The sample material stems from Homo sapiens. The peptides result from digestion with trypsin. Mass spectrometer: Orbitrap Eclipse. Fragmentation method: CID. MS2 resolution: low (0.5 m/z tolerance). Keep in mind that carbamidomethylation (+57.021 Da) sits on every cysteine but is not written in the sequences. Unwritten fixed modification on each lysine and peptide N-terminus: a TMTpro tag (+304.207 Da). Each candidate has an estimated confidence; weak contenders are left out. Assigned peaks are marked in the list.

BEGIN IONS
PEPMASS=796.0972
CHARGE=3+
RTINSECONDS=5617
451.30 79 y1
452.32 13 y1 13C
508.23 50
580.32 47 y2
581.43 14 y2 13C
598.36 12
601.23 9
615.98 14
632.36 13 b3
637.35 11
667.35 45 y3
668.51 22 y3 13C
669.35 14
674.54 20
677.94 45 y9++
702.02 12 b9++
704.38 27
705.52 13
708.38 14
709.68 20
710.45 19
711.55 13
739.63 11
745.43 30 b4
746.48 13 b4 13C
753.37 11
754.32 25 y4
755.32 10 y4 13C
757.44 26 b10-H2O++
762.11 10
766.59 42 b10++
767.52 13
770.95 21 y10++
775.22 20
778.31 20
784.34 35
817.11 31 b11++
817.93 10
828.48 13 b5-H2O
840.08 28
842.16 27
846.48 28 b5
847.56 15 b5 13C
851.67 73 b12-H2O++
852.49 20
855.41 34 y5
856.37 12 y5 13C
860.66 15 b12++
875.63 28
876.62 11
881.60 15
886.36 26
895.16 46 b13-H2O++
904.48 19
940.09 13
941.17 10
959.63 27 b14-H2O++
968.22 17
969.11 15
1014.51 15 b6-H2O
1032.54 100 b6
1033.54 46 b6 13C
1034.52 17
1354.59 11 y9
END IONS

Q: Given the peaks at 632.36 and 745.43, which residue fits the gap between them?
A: The interval measures 113.07 and matches leucine or isoleucine (L/I), residue mass 113.08.

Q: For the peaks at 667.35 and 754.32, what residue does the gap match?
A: Gap 86.97: serine (S), residue mass 87.03.

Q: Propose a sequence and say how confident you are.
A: VDLITWPWSETSSEK
Assignment confidence: 99%

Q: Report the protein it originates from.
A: Interphotoreceptor matrix proteoglycan 2 (IMPG2, Q9BZV3), residues 609 to 623.

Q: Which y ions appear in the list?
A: y1, y2, y3, y4, y5, y9 and y10.